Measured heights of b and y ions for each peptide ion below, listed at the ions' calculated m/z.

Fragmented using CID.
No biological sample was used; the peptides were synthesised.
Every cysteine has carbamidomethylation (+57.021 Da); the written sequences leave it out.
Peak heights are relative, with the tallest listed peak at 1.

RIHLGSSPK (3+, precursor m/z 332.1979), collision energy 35
147.1128/0.080 y1
204.1293/0.200 b3++
238.1292/0.010 y5++
244.1656/0.060 y2
260.6714/0.170 b4++
270.1924/0.090 b2
289.1821/0.160 b5++
294.6712/0.490 y6++
363.2007/0.060 y7++
376.2141/0.180 b7++
407.2514/1.000 b3
418.2296/0.130 y4
419.7427/0.020 y8++
424.7405/0.060 b8++
475.2511/0.660 y5
520.3354/0.010 b4
577.3569/0.010 b5
588.3351/0.130 y6

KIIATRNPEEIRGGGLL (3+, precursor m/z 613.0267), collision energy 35
242.1863/0.020 b2
512.3009/0.010 b9++
520.7904/0.040 y10++
576.8222/0.020 b10++
655.8624/0.010 y12++
685.4355/0.030 y7
706.3862/0.060 y13++
741.9048/0.230 y14++
797.4992/0.020 b7
798.4468/1.000 y15++
814.4781/0.020 y8
853.4890/0.080 b16++
854.9888/0.740 y16++

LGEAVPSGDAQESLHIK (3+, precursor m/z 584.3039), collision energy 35
300.1554/0.030 b3
371.1925/0.040 b4
427.7402/0.050 y7++
470.2609/0.140 b5
549.2829/0.020 y10++
567.3137/0.040 b6
641.3253/1.000 y12++
690.8595/0.210 y13++
726.4145/0.220 y6
746.3574/0.050 b15++
790.8994/0.170 y15++
819.4101/0.250 y16++

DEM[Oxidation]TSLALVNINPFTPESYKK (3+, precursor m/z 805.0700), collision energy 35
245.0768/0.020 b2
327.6765/0.010 y5++
376.2029/0.010 y6++
392.1122/0.060 b3
426.7267/0.010 y7++
493.1599/0.040 b4
525.3031/0.010 y4
548.7873/0.120 y9++
580.1919/0.030 b5
605.8088/0.070 y10++
662.3508/0.030 y11++
693.2760/0.040 b6
719.3723/0.240 y12++
751.3985/0.080 y6
764.3131/0.100 b7
768.9065/0.340 y13++
825.4485/0.380 y14++
852.4462/0.040 y7
860.9670/1.000 y15++
877.3972/0.060 b8
917.5091/0.660 y16++
961.0251/0.700 y17++
976.4656/0.060 b9
1011.5490/0.850 y18++
1085.0667/0.660 y19++
1090.5085/0.020 b10
1096.5674/0.070 y9
1203.5925/0.020 b11
1210.6102/0.040 y10
1317.6355/0.020 b12

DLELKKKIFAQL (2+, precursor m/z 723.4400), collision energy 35
229.1183/0.070 b2
260.1605/0.030 y2
331.1976/0.030 y3
358.1609/0.190 b3
471.2449/0.060 b4
478.2660/0.040 y4
484.8106/0.010 b8++
488.3211/0.020 y8++
544.8632/0.220 y9++
558.3448/0.040 b9++
591.3501/0.070 y5
593.8633/0.090 b10++
599.3399/0.010 b5
609.3845/0.140 y10++
657.8926/1.000 b11++
665.9265/0.480 y11++
727.4349/0.030 b6
847.5400/0.300 y7
855.5298/0.080 b7
968.6139/0.160 b8
975.6349/0.170 y8
1088.7190/0.080 y9
1115.6823/0.130 b9
1186.7194/0.140 b10
1217.7616/0.020 y10

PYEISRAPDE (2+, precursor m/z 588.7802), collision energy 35
261.1234/0.290 b2
263.0874/0.020 y2
337.6588/0.010 y6++
360.1401/0.280 y3
390.1660/0.450 b3
394.2009/0.020 y7++
409.2138/0.050 b7++
431.1772/0.160 y4
457.7402/0.140 b8++
503.2500/0.250 b4
515.2536/0.610 b9++
540.2538/0.060 y9++
674.3104/0.740 y6
746.3832/0.200 b6
787.3945/0.620 y7
817.4203/0.420 b7
916.4371/1.000 y8
1029.5000/0.040 b9
1079.5004/0.140 y9

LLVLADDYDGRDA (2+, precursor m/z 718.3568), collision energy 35
205.0819/0.010 y2
227.1754/0.170 b2
326.2438/0.330 b3
361.1830/0.030 y3
418.2045/0.210 y4
439.3279/0.180 b4
499.1965/0.020 y9++
510.3650/0.270 b5
533.2314/0.270 y5
555.7385/0.050 y10++
605.2728/0.430 y11++
616.3195/0.270 b11++
625.3920/0.170 b6
661.8148/0.100 y12++
673.8329/0.410 b12++
696.2947/0.500 y6
740.4189/0.090 b7
811.3217/0.250 y7
903.4822/0.100 b8
926.3486/0.860 y8
997.3857/1.000 y9
1018.5092/0.160 b9
1075.5306/0.020 b10
1110.4698/0.630 y10
1209.5382/0.250 y11
1231.6317/0.130 b11

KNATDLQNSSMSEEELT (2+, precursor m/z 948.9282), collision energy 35
415.2299/0.024 b4
443.2249/0.012 b8++
491.2348/0.035 y4
530.2569/0.106 b5
620.2773/0.024 y5
643.3409/0.200 b6
703.8145/0.024 b13++
707.3094/0.071 y6
768.3358/0.129 b14++
771.3995/0.306 b7
832.8571/0.612 b15++
838.3499/0.094 y7
885.4424/0.200 b8
889.3991/1.000 b16++
925.3819/0.082 y8
972.4745/0.165 b9
1012.4139/0.047 y9
1059.5065/0.118 b10
1126.4569/0.141 y10
1190.5470/0.318 b11
1254.5154/0.129 y11
1277.5791/0.094 b12
1367.5995/0.071 y12
1406.6216/0.153 b13
1482.6265/0.024 y13
1535.6642/0.118 b14
1583.6741/0.024 y14
1654.7112/0.012 y15
1664.7068/0.059 b15

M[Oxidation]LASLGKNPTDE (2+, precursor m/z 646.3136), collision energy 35
261.1267/0.301 b2
263.0874/0.108 y2
332.1638/0.337 b3
380.6772/0.024 y7++
416.2233/0.048 b8++
419.1959/0.133 b4
461.1878/0.542 y4
464.7497/0.012 b9++
480.7353/0.036 y9++
515.2735/0.832 b10++
516.2538/0.072 y10++
532.2800/0.374 b5
572.7958/0.855 y11++
575.2308/0.253 y5
589.3014/0.169 b6
703.3257/0.133 y6
717.3964/0.205 b7
760.3472/1.000 y7
831.4393/0.578 b8
873.4312/0.301 y8
928.4921/0.024 b9
960.4633/0.590 y9
1029.5398/0.205 b10
1031.5004/0.337 y10
1144.5845/0.048 y11

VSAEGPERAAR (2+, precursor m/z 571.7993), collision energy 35
175.1190/0.080 y1
187.1077/0.020 b2
246.1561/0.020 y2
258.1448/0.020 b3
317.1932/0.080 y3
350.1985/0.020 y6++
378.7092/1.000 y7++
387.1874/0.020 b4
413.7063/0.030 b8++
443.2305/0.030 y8++
473.2943/0.100 y4
478.7491/0.070 y9++
484.7434/0.030 b10++
522.2651/0.080 y10++
541.2617/0.010 b6
670.3043/0.020 b7
699.3896/0.020 y6
756.4111/0.040 y7
826.4053/0.040 b8
897.4424/0.020 b9
968.4796/0.190 b10

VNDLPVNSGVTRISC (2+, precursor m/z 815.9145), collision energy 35
266.0805/0.060 y2
329.1456/0.200 b3
379.1646/0.030 y3
442.2296/0.110 b4
535.2657/0.080 y4
539.2824/0.020 b5
595.3033/0.130 y11++
626.8359/0.050 b12++
636.3134/0.140 y5
638.3508/0.030 b6
651.8453/0.150 y12++
683.3779/0.050 b13++
709.3588/0.030 y13++
726.8939/0.140 b14++
735.3818/0.060 y6
752.3937/0.030 b7
766.3803/0.020 y14++
792.4033/0.100 y7
839.4258/0.020 b8
879.4353/0.130 y8
993.4782/0.180 y9
995.5156/0.040 b10
1092.5466/0.030 y10
1096.5634/0.020 b11
1189.5994/1.000 y11
1252.6644/0.100 b12
1302.6835/0.030 y12
1365.7485/0.170 b13
1417.7104/0.030 y13
1452.7805/0.040 b14